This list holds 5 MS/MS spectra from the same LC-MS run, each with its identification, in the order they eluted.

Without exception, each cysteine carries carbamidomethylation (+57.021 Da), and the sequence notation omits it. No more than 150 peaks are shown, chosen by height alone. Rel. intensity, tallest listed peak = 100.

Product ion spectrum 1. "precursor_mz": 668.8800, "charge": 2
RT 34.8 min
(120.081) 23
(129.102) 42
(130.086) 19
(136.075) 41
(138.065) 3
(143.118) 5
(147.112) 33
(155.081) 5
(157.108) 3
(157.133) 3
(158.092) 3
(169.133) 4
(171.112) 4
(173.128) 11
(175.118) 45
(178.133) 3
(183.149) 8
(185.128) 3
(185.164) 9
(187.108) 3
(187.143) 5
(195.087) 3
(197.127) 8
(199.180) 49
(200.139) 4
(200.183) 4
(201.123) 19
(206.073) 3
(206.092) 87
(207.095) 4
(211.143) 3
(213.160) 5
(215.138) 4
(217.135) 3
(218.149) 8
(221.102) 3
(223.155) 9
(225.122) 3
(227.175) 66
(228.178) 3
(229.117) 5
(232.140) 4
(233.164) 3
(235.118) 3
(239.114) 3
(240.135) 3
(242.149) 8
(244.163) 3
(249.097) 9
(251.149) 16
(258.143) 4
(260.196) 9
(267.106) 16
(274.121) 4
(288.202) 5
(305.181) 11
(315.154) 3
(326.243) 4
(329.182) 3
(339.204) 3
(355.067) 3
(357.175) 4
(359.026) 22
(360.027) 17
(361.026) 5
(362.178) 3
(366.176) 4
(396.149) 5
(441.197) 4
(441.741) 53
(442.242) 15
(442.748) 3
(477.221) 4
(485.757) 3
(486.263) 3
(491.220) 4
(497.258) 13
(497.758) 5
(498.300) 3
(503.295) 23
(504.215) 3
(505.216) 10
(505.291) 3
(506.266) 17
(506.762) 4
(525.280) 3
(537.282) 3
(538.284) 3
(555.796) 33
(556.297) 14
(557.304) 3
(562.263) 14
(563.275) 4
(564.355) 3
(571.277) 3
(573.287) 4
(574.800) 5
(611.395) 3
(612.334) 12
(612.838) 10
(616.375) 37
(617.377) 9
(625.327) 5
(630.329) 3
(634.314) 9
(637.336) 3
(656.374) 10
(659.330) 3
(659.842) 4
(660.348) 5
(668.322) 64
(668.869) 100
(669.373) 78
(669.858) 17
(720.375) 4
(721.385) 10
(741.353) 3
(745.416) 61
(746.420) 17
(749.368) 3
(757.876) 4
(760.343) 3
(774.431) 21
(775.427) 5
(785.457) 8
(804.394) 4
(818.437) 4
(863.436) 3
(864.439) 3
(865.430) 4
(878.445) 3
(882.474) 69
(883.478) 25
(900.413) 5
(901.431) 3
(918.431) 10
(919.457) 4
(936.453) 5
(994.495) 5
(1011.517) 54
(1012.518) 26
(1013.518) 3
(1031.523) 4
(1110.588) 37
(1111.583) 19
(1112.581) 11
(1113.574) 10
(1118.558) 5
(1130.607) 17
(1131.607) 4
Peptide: LLVQ[Deamidated]HEINTLR
ID confidence: high
Assigned peaks: 157.11: y1-H2O, 158.09: y1-NH3, 175.12: y1, 185.16: int. LV-CO, 187.14: int. TL-CO, 197.13: int. TL-H2O, 199.18: a2, 200.18: a2 isotope, 201.12: int. VQ[Deamidated]-CO, 213.16: int. LV, 215.14: int. TL, 227.18: b2, 228.18: b2 isotope, 229.12: int. VQ[Deamidated], 239.11: int. Q[Deamidated]H-CO, 267.11: int. Q[Deamidated]H, 288.20: y2, 326.24: b3, 329.18: int. INT, 357.18: int. EIN, 366.18: int. VQ[Deamidated]H, 396.15: int. Q[Deamidated]HE, 441.74: y7^2+, 442.24: y7^2+ isotope, 442.75: y7^2+ 2nd isotope, 486.26: y4-NH3, 497.26: y8-H2O^2+, 497.76: y8-H2O^2+ isotope, 503.30: y4, 506.27: y8^2+, 525.28: b9^2+, 555.80: y9^2+, 556.30: y9^2+ isotope, 612.33: y10^2+, 612.84: y10^2+ isotope, 616.38: y5, 617.38: y5 isotope, 721.39: b6, 745.42: y6, 746.42: y6 isotope, 882.47: y7, 883.48: y7 isotope, 994.50: y8-NH3, 1011.52: y8, 1012.52: y8 isotope, 1013.52: y8 2nd isotope, 1110.59: y9, 1111.58: y9 isotope, 1112.58: y9 2nd isotope

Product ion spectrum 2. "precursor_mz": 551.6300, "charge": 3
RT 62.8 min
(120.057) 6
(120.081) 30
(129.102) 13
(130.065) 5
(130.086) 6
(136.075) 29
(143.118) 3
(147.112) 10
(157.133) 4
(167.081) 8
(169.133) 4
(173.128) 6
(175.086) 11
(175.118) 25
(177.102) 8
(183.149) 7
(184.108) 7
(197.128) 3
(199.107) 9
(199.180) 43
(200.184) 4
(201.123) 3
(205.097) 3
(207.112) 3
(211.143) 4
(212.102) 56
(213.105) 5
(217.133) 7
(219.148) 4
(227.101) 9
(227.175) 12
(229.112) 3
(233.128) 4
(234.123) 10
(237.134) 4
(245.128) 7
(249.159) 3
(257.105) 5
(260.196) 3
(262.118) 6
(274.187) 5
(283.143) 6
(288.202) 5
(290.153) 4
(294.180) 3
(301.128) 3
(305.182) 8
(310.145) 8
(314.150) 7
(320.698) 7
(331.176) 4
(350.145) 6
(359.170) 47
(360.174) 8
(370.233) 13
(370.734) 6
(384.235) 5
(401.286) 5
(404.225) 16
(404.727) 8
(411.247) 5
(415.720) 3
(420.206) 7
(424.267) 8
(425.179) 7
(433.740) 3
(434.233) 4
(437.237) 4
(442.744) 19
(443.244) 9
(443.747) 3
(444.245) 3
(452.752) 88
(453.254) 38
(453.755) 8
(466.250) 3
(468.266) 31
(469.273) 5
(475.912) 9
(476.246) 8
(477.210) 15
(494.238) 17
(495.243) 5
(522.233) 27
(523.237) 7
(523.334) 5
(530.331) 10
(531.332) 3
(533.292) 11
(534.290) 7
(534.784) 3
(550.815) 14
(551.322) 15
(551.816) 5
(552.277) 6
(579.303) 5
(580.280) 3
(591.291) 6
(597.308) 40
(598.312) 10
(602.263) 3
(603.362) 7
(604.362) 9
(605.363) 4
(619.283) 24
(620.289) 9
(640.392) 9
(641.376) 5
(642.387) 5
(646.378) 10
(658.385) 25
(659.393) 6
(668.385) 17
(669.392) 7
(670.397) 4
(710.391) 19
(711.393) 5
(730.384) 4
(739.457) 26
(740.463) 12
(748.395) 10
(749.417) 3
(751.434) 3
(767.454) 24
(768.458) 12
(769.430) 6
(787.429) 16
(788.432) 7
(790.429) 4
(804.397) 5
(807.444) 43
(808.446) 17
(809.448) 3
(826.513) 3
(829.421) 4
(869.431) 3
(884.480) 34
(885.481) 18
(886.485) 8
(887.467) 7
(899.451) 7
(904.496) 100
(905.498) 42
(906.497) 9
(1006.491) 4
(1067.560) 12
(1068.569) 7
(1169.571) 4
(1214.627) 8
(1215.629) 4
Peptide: IIPN[Deamidated]FYPPLEGHVR
ID confidence: fairly high
Close rivals: IIPNFYPPLEGHVR selected as M+1 (very low)
Assigned peaks (first sequence): 120.08: immonium F, 136.08: immonium Y, 175.12: y1, 183.15: int. IP-CO, 199.18: a2, 200.18: a2 isotope, 211.14: int. IP, 227.18: b2, 237.13: int. HV, 274.19: y2, 290.15: y5-H2O^2+, 404.23: y7^2+, 404.73: y7^2+ isotope, 411.25: y3, 437.24: int. PPLE, 452.75: y8^2+, 453.25: y8^2+ isotope, 453.76: y8^2+ 2nd isotope, 468.27: y4, 469.27: y4 isotope, 579.30: y5-H2O, 580.28: y5-NH3, 597.31: y5, 598.31: y5 isotope, 710.39: y6, 711.39: y6 isotope, 807.44: y7, 808.45: y7 isotope, 809.45: y7 2nd isotope, 887.47: y8-NH3, 904.50: y8, 905.50: y8 isotope, 906.50: y8 2nd isotope, 1067.56: y9, 1068.57: y9 isotope, 1214.63: y10, 1215.63: y10 isotope

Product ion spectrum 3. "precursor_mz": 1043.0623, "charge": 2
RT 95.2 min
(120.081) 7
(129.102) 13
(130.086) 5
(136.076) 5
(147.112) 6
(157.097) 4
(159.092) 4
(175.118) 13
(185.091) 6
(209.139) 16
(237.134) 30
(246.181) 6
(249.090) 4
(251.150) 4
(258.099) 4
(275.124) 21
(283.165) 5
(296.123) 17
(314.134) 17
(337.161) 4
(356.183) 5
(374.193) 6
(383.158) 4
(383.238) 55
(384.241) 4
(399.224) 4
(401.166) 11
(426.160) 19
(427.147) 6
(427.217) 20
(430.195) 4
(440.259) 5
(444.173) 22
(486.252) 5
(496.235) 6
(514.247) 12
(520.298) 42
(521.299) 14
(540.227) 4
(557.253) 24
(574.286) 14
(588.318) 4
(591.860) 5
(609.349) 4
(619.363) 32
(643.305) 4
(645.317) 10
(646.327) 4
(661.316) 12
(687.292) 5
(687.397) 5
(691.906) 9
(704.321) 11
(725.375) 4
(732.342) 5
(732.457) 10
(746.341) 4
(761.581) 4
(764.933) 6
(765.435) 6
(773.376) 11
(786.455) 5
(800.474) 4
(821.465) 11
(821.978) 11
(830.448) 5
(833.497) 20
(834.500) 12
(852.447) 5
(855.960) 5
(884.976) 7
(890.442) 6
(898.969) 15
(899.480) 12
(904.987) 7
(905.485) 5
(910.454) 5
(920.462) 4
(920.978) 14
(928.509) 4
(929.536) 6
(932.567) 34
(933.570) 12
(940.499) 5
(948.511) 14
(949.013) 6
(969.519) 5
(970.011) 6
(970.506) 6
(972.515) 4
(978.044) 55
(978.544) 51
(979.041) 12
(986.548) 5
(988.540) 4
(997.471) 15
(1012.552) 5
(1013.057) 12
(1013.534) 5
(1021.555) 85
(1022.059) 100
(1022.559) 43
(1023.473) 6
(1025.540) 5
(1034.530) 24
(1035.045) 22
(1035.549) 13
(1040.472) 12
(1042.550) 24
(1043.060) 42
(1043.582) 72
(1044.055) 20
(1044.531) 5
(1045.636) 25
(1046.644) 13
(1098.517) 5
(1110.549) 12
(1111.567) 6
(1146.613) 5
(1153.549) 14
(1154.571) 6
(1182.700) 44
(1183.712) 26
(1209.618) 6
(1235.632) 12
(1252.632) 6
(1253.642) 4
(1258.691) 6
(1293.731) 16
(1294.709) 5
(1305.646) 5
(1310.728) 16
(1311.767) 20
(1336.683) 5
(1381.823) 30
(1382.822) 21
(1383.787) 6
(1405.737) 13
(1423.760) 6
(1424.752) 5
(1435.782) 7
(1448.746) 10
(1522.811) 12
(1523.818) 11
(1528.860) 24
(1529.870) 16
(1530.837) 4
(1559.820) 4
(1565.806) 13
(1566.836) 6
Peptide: [Carbamyl]-SPSELFAQHIVTIVHHVK
ID confidence: high
Assigned peaks: 120.08: immonium F, 129.10: y1-H2O, 130.09: y1-NH3, 147.11: y1, 157.10: int. PS-CO, 185.09: int. PS, 209.14: int. VH-CO, 237.13: int. VH, 246.18: y2, 251.15: int. HI, 275.12: int. HH, 296.12: int. PSE-H2O, 314.13: int. PSE, 337.16: int. AQH, 374.19: int. VHH, 383.24: y3, 384.24: y3 isotope, 426.16: b4-H2O, 427.22: int. PSEL, 444.17: b4, 520.30: y4, 521.30: y4 isotope, 557.25: b5, 574.29: int. PSELF, 591.86: y10^2+, 619.36: y5, 704.32: b6, 725.38: b13-NH3^2+, 732.46: y6, 764.93: y13^2+, 765.44: y13^2+ isotope, 821.47: y14^2+, 833.50: y7, 834.50: y7 isotope, 920.46: b16^2+, 929.54: y16^2+, 932.57: y8, 933.57: y8 isotope, 969.52: y17-NH3^2+, 970.01: b17^2+, 970.51: b17^2+ isotope, 978.04: y17^2+, 978.54: y17^2+ isotope, 979.04: y17^2+ 2nd isotope, 1023.47: b9-NH3, 1034.53: parent-NH3^2+, 1040.47: b9, 1043.06: parent^2+, 1045.64: y9, 1046.64: y9 isotope, 1153.55: b10, 1182.70: y10, 1183.71: y10 isotope, 1252.63: b11, 1253.64: b11 isotope, 1293.73: y11-NH3, 1381.82: y12, 1382.82: y12 isotope, 1448.75: b13-H2O, 1528.86: y13, 1529.87: y13 isotope, 1565.81: b14

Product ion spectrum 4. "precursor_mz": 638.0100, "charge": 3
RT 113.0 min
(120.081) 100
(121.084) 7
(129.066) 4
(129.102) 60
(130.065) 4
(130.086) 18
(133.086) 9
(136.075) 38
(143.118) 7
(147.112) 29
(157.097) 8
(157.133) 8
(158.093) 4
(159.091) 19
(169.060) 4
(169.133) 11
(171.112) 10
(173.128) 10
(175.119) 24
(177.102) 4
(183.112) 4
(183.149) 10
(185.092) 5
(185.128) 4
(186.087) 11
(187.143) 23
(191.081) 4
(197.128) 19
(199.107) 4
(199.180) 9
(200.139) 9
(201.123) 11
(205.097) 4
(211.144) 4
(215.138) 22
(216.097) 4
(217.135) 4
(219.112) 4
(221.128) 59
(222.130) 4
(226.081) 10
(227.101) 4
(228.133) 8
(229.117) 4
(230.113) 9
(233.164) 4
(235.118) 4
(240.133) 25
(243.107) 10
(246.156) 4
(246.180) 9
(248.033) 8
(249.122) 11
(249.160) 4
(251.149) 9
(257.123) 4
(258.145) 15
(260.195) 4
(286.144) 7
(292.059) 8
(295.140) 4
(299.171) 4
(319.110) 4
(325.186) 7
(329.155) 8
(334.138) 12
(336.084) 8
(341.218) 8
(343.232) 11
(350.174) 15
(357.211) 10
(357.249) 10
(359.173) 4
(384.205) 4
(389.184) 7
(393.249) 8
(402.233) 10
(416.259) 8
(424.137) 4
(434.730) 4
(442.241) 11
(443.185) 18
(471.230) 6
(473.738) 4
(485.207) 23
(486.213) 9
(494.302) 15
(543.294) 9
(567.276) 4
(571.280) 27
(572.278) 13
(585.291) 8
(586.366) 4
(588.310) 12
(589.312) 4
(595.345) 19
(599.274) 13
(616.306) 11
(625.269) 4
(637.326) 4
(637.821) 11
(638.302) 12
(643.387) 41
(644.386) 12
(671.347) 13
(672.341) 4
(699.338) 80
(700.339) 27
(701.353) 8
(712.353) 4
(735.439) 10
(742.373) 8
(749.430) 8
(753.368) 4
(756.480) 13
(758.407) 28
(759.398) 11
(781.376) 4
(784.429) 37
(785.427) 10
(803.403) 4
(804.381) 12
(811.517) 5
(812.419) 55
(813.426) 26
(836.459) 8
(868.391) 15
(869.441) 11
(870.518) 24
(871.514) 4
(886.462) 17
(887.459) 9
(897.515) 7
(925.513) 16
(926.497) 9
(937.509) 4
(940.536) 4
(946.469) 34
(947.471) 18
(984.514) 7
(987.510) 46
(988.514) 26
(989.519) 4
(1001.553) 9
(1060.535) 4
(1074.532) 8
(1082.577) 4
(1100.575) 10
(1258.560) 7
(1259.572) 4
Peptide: GRDLEQILTQYTTFVK
ID confidence: high
Assigned peaks: 120.08: immonium F, 121.08: immonium F isotope, 129.10: y1-H2O, 130.09: y1-NH3, 136.08: immonium Y, 147.11: y1, 197.13: y3^2+, 246.18: y2, 286.14: b5^2+, 329.16: b3, 350.17: b6^2+, 393.25: y3, 434.73: y7-H2O^2+, 442.24: b4, 494.30: y4, 571.28: b5, 595.35: y5, 671.35: a6, 699.34: b6, 700.34: b6 isotope, 701.35: b12-NH3^2+, 758.41: y6, 784.43: a7, 785.43: a7 isotope, 812.42: b7, 813.43: b7 isotope, 869.44: y7-NH3, 886.46: y7, 887.46: y7 isotope, 897.52: a8, 925.51: b8, 987.51: y8, 988.51: y8 isotope, 989.52: y8 2nd isotope, 1082.58: y9-H2O

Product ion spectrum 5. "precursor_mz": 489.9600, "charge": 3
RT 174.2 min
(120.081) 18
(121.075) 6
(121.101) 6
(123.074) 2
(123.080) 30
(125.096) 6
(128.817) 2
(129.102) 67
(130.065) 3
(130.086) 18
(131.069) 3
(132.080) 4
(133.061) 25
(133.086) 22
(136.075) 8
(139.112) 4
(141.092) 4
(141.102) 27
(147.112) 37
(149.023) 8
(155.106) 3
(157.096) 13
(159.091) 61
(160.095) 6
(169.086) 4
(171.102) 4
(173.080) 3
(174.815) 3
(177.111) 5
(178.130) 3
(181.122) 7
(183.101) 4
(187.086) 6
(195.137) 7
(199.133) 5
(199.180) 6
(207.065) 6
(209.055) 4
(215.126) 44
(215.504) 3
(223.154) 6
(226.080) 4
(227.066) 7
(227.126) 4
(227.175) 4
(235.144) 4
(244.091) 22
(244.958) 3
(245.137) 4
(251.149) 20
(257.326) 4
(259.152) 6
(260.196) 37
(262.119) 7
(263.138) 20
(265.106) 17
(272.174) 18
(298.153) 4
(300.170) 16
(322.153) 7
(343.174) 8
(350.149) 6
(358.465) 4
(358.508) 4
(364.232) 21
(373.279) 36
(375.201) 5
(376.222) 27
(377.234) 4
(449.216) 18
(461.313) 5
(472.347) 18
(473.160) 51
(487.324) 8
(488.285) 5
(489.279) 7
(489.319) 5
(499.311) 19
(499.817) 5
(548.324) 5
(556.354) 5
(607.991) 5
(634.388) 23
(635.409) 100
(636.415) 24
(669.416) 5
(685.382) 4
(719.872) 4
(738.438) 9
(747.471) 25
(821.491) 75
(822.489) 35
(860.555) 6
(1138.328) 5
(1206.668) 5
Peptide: DQLLHILFNLIK selected as M+1
ID confidence: fairly high
Assigned peaks: 120.08: immonium F, 129.10: y1-H2O, 130.09: y1-NH3, 147.11: y1, 226.08: b2-H2O, 227.07: b2-NH3, 244.09: b2, 260.20: y2, 364.23: int. LLH, 373.28: y3, 375.20: int. LFN, 487.32: y4, 488.29: int. ILFN, 499.31: y8^2+, 499.82: y8^2+ isotope, 634.39: y5, 747.47: y6, 860.56: y7

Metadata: The sample under study is from Homo sapiens. Conditions of this sample: run type: fraction series; strain: HEK293; material: cells; dose: 1 mg peptide; fraction: 04. Peptides were produced with trypsin as the protease. The technique used to fragment the peptides was HCD.